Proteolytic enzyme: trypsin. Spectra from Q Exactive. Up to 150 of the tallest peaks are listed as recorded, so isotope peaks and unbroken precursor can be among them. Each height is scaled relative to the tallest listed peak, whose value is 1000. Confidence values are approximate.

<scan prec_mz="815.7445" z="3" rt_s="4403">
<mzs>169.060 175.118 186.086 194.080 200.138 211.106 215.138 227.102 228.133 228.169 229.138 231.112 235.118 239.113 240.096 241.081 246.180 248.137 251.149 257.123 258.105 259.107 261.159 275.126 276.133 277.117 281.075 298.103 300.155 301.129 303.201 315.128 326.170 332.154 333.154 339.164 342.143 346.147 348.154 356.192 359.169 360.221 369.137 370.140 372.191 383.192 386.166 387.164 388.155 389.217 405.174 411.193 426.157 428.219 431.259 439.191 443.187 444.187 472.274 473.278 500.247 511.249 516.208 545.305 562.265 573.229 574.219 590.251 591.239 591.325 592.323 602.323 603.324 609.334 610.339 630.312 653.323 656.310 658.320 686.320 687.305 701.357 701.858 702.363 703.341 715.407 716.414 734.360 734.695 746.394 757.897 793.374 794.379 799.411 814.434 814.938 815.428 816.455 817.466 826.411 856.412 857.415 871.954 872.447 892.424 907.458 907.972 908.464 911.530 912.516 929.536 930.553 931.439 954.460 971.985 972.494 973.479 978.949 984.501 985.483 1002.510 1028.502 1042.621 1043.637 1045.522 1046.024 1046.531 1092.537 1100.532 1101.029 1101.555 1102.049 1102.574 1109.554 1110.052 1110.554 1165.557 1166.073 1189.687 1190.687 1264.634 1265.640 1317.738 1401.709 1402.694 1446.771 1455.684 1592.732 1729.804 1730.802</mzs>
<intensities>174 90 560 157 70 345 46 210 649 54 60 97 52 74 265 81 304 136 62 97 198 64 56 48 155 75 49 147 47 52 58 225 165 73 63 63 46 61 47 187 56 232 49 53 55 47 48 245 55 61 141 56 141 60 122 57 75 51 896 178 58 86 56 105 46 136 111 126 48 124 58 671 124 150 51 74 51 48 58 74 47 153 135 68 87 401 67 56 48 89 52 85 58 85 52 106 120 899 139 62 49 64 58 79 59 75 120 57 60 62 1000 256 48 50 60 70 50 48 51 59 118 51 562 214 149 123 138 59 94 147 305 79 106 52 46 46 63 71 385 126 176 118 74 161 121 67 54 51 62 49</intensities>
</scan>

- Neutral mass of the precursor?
  Neutral mass = 3 × (m/z − 1.00728) = 2444.212 Da.

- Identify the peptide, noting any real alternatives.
  VQQFEADLLHYVQQHHPEVK 99%

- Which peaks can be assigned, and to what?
  246.180 y2, 472.274 y4, 609.334 y5, 746.394 y6, 1002.510 y8, 1264.634 y10, 1401.709 y11, 701.357 y11++, 757.897 y12++, 871.954 y14++, 907.458 y15++, 971.985 y16++, 1045.522 y17++, 1109.554 y18++, 228.133 b2, 356.192 b3, 703.341 b6, 931.439 b8, 1100.532 b18++, 228.169 y2-H2O, 591.325 y5-H2O, 857.415 y7-NH3, 984.501 y8-H2O, 985.483 y8-NH3, 1101.029 y18-NH3++, 211.106 b2-NH3, 339.164 b3-NH3, 686.320 b6-NH3, 200.138 a2, 300.155 internal ADL, 326.170 internal PEV, 348.154 internal FEA, 387.164 internal QFE-H2O, 405.174 internal QFE, 229.138 b2 13C, 473.278 y4 13C, 610.339 y5 13C, 701.858 y11++ 13C, 702.363 y11++ 13C2, 972.494 y16++ 13C, 1046.024 y17++ 13C, 1046.531 y17++ 13C2, 1110.052 y18++ 13C, 1110.554 y18++ 13C2, 1265.640 y10 13C
Looks chimeric with: GQEQFILTLGNAGGVK (2+, m/z 816.44): 186.086 b2, 303.201 y3, 315.128 b3, 360.221 y4, 431.259 y5, 443.187 b4, 545.305 y6, 602.323 y7, 715.407 y8, 816.455 y9, 929.536 y10, 1042.621 y11, 1189.687 y12